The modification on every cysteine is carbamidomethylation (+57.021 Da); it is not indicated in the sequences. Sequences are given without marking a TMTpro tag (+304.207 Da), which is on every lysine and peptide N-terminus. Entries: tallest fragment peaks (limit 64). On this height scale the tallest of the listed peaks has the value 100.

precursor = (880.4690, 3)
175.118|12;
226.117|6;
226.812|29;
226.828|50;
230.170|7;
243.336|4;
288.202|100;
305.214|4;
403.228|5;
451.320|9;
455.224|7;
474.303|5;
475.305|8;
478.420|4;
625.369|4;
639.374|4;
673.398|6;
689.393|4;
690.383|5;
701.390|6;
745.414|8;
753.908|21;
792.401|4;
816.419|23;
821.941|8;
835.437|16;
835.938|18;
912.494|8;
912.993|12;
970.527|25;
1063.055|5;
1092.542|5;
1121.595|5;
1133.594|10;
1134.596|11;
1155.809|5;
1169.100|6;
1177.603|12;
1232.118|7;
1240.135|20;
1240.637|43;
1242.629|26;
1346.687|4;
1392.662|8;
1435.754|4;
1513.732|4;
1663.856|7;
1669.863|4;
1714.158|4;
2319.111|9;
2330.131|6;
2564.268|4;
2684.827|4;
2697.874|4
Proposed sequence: N[Ammonia-loss]WIDKEEYPQSAAIDLR
Certainty: favoured, 70%
Observed mass: 2638.385 Da
Annotated peaks: y1 at 175.118 | y2 at 288.202 | cleaved tag at 305.214 | y3 at 403.228 | int PQSAA at 455.224 | a3 at 673.398 | b6^2 at 689.393 | b3 at 701.390 | y7 at 745.414 | b7^2 at 753.908 | b4 at 816.419 | b8^2 at 835.437 | b8^2 iso1 at 835.938 | y13^2 at 912.494 | y13^2 iso1 at 912.993 | y9 at 970.527 | y10 at 1133.594 | y10 iso1 at 1134.596 | b8 at 1669.863

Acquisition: Enzyme used for proteolysis: trypsin. The instrument was Orbitrap Fusion Lumos.